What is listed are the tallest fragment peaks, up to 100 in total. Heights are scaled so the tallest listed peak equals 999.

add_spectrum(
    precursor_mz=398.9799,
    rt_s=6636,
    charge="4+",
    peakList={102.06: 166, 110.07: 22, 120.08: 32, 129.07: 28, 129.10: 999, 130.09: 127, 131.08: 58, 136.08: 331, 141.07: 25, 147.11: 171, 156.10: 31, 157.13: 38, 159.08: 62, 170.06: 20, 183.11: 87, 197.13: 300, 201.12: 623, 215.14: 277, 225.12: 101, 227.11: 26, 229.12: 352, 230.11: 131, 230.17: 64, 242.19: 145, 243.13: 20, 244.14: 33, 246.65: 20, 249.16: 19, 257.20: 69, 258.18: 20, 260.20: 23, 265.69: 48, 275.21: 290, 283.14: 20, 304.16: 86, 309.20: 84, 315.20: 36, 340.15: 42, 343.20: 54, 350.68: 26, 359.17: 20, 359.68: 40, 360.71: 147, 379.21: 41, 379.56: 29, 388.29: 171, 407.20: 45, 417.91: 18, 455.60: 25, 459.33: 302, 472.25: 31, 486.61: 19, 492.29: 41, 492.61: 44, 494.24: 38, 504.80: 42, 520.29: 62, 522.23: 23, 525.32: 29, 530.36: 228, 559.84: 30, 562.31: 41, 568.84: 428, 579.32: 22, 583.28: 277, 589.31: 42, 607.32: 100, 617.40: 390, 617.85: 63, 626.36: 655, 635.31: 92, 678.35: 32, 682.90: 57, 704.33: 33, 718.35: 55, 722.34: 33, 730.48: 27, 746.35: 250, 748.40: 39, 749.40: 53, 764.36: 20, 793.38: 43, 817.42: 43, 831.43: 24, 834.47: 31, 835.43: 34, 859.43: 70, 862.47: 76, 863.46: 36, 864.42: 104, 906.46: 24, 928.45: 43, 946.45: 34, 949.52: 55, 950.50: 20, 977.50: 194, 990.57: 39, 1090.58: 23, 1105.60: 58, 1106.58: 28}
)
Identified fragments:
| m/z | ion |
|---|---|
| 147.11 | y1 +K |
| 275.21 | y2 +K |
| 388.29 | y3 +L |
| 459.33 | y4 +A |
| 230.17 | y4++ |
| 530.36 | y5 +A |
| 265.69 | y5++ |
| 617.40 | y6 +S |
| 309.20 | y6++ |
| 730.48 | y7 +L |
| 525.32 | y9++ +RY |
| 568.84 | y10++ +S |
| 379.56 | y10+++ |
| 626.36 | y11++ +D |
| 417.91 | y11+++ |
| 682.90 | y12++ +L |
| 455.60 | y12+++ |
| 229.12 | b2 +VE |
| 350.68 | b6++ |
| 129.10 | y1-H2O |
| 130.09 | y1-NH3 |
| 257.20 | y2-H2O |
| 258.18 | y2-NH3 |
| 559.84 | y10-H2O++ |
| 201.12 | a2 |
| 131.08 | SA-CO internal |
| 141.07 | SA-H2O internal |
| 159.08 | SA internal |
| 215.14 | EL-CO internal |
| 225.12 | EL-H2O internal |
| 230.11 | SAA internal |
| 242.19 | LK internal |
| 243.13 | EL internal |
| 244.14 | SR internal |
| 343.20 | LSAA internal |
| 359.17 | DSR internal |
| 407.20 | SRY internal |
| 472.25 | LDSR internal |
| 520.29 | SRYL internal |
| 522.23 | DSRY internal |
| 102.06 | immonium E |
| 136.08 | immonium Y |
Suggested sequence: VELDSRYLSAALKK [high]
PTMs: none | Theoretical neutral mass: 1591.8934 Da | Precursor mass error: -1.8 ppm | Explained intensity: 67% | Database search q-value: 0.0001 | Protein: BAR/IMD domain-containing adapter protein 2 (BAIAP2, Q9UQB8) | Location: 109-122 | Protein's organism: Homo sapiens | Measured neutral mass: 1591.890 Da

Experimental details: The sample was obtained from Homo sapiens. Sample conditions: material: brain; extract: sarkosyl-insoluble fraction; method: label-free LC-MS/MS, Q Exactive Plus. The protease used was trypsin. Ion dissociation was performed by HCD.